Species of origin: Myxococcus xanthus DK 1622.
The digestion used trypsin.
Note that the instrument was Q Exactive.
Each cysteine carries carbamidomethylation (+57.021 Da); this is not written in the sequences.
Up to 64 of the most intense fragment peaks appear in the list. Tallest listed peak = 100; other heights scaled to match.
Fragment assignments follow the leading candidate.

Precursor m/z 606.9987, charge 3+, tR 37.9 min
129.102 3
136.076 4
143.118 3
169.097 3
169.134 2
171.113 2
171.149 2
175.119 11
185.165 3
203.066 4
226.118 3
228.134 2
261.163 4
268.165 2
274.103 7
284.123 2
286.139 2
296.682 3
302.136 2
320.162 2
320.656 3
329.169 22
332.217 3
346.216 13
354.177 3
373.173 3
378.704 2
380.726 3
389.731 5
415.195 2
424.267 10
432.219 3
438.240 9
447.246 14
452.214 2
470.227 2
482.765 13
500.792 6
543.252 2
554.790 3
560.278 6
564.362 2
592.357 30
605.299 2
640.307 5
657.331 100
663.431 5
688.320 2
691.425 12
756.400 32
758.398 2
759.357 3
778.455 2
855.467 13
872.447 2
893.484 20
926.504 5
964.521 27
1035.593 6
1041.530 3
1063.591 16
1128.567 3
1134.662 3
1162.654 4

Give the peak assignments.
mz,ion
657.331,y5
756.400,y6
592.357,b6
964.521,b10
329.169,y5^2
893.484,b9
1063.591,b11
447.246,b9^2
855.467,y7
346.216,b7^2
482.765,b10^2
691.425,b7
175.119,y1
424.267,b4
438.240,b9-H2O^2
274.103,internal SDA
1035.593,a11
560.278,y4
640.307,y5-NH3
663.431,a7
926.504,y8
389.731,b8^2
261.163,b5^2
1162.654,b12
203.066,internal SD
432.219,y3
169.097,internal PA
226.118,internal PQ
373.173,internal AVSD
1134.662,a12
380.726,b8-H2O^2
143.118,internal AV-CO
1128.567,y10
296.682,b6^2
1041.530,y9
354.177,internal PQQ
320.656,y5-NH3^2
378.704,y6^2
302.136,internal VSD
564.362,a6
171.113,internal AV
470.227,internal PAVSD
284.123,internal VSD-H2O
415.195,y3-NH3
778.455,b8
268.165,internal VPA
543.252,y4-NH3
286.139,internal DAV
320.162,y5-H2O^2

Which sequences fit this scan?
- ARPVPAVSDAVVPQQER	0.99

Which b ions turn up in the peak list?
b4, b5, b6, b7, b8, b9, b10, b11 and b12.

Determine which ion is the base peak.
The ion observed at m/z 657.331 is y5. It represents the last 5 residues (PQQER), charge 1+.